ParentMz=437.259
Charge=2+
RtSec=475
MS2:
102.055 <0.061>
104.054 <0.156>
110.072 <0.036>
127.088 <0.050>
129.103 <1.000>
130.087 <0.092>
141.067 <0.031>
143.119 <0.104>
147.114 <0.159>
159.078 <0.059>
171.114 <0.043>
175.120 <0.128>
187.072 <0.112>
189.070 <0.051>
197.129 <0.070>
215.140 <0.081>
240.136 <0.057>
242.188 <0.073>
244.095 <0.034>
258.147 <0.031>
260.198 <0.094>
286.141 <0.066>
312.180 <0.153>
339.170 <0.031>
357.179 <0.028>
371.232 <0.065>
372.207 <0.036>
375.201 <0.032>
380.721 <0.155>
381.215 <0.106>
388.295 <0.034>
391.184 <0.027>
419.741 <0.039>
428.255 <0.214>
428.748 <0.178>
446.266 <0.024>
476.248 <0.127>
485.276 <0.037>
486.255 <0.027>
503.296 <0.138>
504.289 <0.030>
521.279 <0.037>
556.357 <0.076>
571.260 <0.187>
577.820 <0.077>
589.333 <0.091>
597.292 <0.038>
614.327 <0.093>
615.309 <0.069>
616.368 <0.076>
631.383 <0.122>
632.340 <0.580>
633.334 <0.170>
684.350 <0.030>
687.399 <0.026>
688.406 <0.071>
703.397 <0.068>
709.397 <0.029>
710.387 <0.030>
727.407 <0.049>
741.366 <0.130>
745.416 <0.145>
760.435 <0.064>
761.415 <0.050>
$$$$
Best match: EKLQDLK 0.55 / EKINELK 0.05 / something unlisted 0.40
Different peptides fit this precursor.
Neutral mass: 872.503 Da
Labelled peaks (top candidate):
147.114	y(1)
260.198	y(2)
616.368	y(5)
258.147	b(2)
371.232	b(3)
727.407	b(6)
129.103	y(1)-H2O
130.087	y(1)-NH3
242.188	y(2)-H2O
485.276	y(4)-H2O
486.255	y(4)-NH3
240.136	b(2)-H2O
597.292	b(5)-NH3
709.397	b(6)-H2O
102.055	a(1)
428.255	prec-H2O^2+
428.748	prec-NH3^2+
357.179	int(LQD)

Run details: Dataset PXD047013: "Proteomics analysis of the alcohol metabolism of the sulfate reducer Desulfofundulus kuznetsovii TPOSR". The sample was sourced from Desulfofundulus sp. TPOSR. Conditions of this sample: strain: TPOSR (DSM 110707); genome: GCF_011393055.1; material: cells; time: mid-exponential phase. The digest was prepared with trypsin. Run on Orbitrap Exploris 480, fragmented with HCD.